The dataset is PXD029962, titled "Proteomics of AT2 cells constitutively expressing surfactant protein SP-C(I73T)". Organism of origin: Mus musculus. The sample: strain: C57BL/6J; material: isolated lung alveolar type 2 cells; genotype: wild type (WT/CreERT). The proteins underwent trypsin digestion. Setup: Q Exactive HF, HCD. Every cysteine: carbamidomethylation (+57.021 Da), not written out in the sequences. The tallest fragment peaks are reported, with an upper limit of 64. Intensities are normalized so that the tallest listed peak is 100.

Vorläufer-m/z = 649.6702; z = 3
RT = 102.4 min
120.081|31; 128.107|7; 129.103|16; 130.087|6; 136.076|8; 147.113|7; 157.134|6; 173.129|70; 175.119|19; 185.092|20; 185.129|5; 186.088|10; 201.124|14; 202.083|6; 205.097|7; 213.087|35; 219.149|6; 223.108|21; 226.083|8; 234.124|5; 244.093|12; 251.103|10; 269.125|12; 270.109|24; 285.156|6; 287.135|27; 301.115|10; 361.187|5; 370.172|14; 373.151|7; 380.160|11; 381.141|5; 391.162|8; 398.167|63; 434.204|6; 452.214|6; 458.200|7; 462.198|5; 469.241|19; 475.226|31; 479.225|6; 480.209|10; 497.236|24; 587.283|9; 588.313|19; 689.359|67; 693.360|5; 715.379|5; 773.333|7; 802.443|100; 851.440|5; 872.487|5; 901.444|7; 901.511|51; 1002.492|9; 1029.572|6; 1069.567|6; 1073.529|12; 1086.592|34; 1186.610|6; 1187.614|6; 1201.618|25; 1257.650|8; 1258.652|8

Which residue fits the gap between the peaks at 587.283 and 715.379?
The step is 128.096; lysine (K) has residue mass 128.095 and matches it.

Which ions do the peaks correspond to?
120.081 = immonium F, 129.103 = y1-H2O, 130.087 = y1-NH3, 136.076 = immonium Y, 147.113 = y1, 173.129 = a2, 201.124 = b2, 587.283 = y5, 715.379 = y6, 901.444 = y8, 1002.492 = y9, 1073.529 = y10, 1186.610 = y11, 1187.614 = y11 isotope, 1257.650 = y12, 1258.652 = y12 isotope

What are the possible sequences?
TVENFVALATGEKGYGYK
Confidence: confident, 99%

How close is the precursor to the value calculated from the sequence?
We calculate m/z 649.6668, so the error is +5.2 ppm.

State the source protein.
Peptidyl-prolyl cis-trans isomerase C (Ppic, P30412), residues 66 to 83.

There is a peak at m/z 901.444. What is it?
What appears at m/z 901.444 is y8, namely the last 8 residues (GEKGYGYK), charge 1+.

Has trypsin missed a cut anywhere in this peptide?
Yes: after K13 (1 in all).